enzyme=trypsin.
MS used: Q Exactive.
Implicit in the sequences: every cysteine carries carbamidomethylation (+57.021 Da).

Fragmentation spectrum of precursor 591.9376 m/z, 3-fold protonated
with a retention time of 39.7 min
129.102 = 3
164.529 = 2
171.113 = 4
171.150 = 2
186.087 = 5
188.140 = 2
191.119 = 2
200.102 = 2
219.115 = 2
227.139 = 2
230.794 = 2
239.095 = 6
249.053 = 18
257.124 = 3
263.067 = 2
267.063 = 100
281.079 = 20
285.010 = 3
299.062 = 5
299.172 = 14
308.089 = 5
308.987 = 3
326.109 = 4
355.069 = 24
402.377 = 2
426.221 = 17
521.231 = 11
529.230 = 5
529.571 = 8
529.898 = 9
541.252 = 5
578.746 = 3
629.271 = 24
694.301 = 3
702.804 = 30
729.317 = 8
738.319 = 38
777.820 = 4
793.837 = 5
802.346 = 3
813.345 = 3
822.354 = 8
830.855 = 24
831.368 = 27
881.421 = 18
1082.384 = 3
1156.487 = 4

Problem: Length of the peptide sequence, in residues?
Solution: A total of 15 residues.

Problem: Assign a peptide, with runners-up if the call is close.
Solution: LGQAFTDCPKDDHNR (0.99)

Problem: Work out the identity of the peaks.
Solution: 738.319 is y(12) 2+ | 702.804 is y(11) 2+ | 629.271 is y(10) 2+ | 830.855 is y(14) 2+ | 881.421 is y(7) | 426.221 is y(3) | 299.172 is b(3) | 521.231 is y(8) 2+ | 822.354 is y(14)-NH3 2+ | 729.317 is y(12)-H2O 2+ | 793.837 is y(13)-NH3 2+ | 541.252 is y(4) | 186.087 is GQ internal | 171.113 is b(2) | 1156.487 is y(9) | 578.746 is y(9) 2+ | 694.301 is y(11)-NH3 2+ | 802.346 is y(13) 2+ | 257.124 is GQA internal | 219.115 is AF internal | 191.119 is AF-CO internal | 200.102 is QA internal

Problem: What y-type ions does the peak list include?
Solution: y3, y4, y7, y8, y9, y10, y11, y12, y13 and y14.

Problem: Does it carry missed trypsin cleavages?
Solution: 1 left uncut: after K10.